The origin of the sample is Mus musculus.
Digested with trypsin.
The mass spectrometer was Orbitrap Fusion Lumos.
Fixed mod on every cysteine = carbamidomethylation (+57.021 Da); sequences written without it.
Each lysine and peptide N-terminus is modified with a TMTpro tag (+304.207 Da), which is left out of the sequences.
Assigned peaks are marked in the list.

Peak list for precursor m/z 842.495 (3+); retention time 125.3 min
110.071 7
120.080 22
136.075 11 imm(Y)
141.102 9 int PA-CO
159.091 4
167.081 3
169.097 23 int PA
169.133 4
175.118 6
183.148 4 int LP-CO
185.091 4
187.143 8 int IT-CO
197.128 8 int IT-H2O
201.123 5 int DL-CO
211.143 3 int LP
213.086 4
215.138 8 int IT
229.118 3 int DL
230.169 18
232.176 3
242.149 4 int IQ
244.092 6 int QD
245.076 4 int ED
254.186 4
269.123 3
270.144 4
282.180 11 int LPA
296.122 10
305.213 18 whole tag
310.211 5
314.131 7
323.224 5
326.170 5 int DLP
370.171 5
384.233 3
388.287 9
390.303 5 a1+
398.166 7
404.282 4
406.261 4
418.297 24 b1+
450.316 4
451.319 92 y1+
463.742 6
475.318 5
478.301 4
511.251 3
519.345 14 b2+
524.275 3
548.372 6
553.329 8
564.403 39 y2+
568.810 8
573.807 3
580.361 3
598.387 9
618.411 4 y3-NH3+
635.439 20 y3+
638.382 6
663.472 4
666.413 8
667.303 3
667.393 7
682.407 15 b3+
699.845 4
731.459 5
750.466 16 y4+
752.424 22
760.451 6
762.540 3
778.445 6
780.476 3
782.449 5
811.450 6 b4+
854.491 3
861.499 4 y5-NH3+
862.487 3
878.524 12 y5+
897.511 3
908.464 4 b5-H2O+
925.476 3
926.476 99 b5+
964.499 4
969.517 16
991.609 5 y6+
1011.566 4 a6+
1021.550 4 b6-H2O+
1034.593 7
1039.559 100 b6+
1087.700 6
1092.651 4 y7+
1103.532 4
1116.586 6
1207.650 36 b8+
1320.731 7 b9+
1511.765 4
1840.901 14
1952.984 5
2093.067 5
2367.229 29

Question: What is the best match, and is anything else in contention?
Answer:
1. ITYEDLPAIITIQDAIK (firm, 99%)
Likely also present: TFITSDFMTGVPATPGNEIPVEVVLK, 4+, precursor 843.47. Ions: b2+ 553.329, y3+ 663.472, b3+ 666.413, y4+ 762.540, b5+ 854.491, b6+ 969.517, y7+ 1087.700, b7+ 1116.586